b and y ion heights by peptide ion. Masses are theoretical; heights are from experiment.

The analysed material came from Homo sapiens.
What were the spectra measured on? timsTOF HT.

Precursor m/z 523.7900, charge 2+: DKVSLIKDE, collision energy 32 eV
mz 244.1292 intens 51 [b2], mz 391.1823 intens 18 [y3], mz 430.2296 intens 100 [b4], mz 504.2664 intens 43 [y4], mz 617.3505 intens 20 [y5], mz 704.3825 intens 33 [y6], mz 784.4927 intens 39 [b7], mz 803.4509 intens 44 [y7]

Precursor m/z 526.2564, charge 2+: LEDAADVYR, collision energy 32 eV
mz 437.2507 intens 43 [y3], mz 552.2776 intens 35 [y4], mz 623.3148 intens 29 [y5], mz 694.3519 intens 43 [y6], mz 809.3788 intens 41 [y7], mz 938.4214 intens 100 [y8]

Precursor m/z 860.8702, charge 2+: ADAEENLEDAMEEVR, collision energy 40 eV
mz 387.1510 intens 32 [b4], mz 516.1936 intens 24 [b5], mz 630.2366 intens 34 [b6], mz 663.3130 intens 39 [y5], mz 734.3502 intens 25 [y6], mz 743.3206 intens 83 [b7], mz 849.3771 intens 61 [y7], mz 872.3632 intens 44 [b8]
mz 978.4197 intens 46 [y8], mz 987.3901 intens 100 [b9], mz 1058.4272 intens 28 [b10], mz 1091.5038 intens 39 [y9], mz 1205.5466 intens 42 [y10], mz 1334.5892 intens 20 [y11]

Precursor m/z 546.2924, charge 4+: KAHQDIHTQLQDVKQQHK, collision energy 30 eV
mz 412.2303 intens 55 [y3], mz 465.2568 intens 73 [b4], mz 540.2889 intens 71 [y4], mz 562.3146 intens 44 [y9 2+], mz 580.2838 intens 78 [b5], mz 586.8122 intens 70 [b10 2+], mz 626.3439 intens 47 [y10 2+], mz 668.3839 intens 50 [y5]
mz 708.3549 intens 100 [b12 2+], mz 1010.5378 intens 51 [y8]

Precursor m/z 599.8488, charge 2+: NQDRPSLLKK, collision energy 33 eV
mz 388.2918 intens 100 [y3], mz 514.2368 intens 26 [b4], mz 698.3217 intens 33 [b6], mz 811.4057 intens 24 [b7], mz 924.4897 intens 32 [b8], mz 1052.5847 intens 37 [b9]

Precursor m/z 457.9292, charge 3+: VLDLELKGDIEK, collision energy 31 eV
mz 328.1867 intens 68 [b3], mz 401.7371 intens 80 [y7 2+], mz 466.2584 intens 21 [y8 2+], mz 522.8004 intens 61 [y9 2+], mz 561.2878 intens 94 [y5], mz 580.3139 intens 61 [y10 2+], mz 636.8559 intens 100 [y11 2+], mz 689.3828 intens 45 [y6]
mz 802.4669 intens 32 [y7], mz 931.5095 intens 51 [y8], mz 1044.5935 intens 40 [y9]

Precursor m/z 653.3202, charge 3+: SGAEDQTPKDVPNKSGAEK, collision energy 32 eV
mz 216.0979 intens 72 [b3], mz 415.7220 intens 47 [y8 2+], mz 457.7143 intens 24 [b9 2+], mz 465.2562 intens 100 [y9 2+], mz 586.8171 intens 51 [y11 2+], mz 635.3435 intens 32 [y12 2+], mz 685.8674 intens 69 [y13 2+], mz 689.2737 intens 38 [b7]
mz 733.3839 intens 54 [y7], mz 807.4101 intens 47 [y15 2+], mz 830.4366 intens 42 [y8], mz 871.9314 intens 90 [y16 2+], mz 907.4500 intens 43 [y17 2+], mz 929.5051 intens 36 [y9], mz 935.9607 intens 37 [y18 2+], mz 1128.5167 intens 21 [b11]
mz 1172.6270 intens 35 [y11]

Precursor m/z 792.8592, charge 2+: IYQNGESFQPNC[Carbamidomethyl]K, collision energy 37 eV
mz 307.1435 intens 76 [y2], mz 405.2133 intens 73 [b3], mz 518.2391 intens 45 [y4], mz 519.2562 intens 33 [b4], mz 576.2776 intens 71 [b5], mz 646.2977 intens 33 [y5], mz 705.3203 intens 25 [b6], mz 793.3661 intens 100 [y6]
mz 880.3982 intens 38 [y7], mz 1009.4407 intens 52 [y8], mz 1066.4623 intens 20 [y9], mz 1067.4792 intens 33 [b9], mz 1180.5051 intens 52 [y10], mz 1308.5637 intens 44 [y11]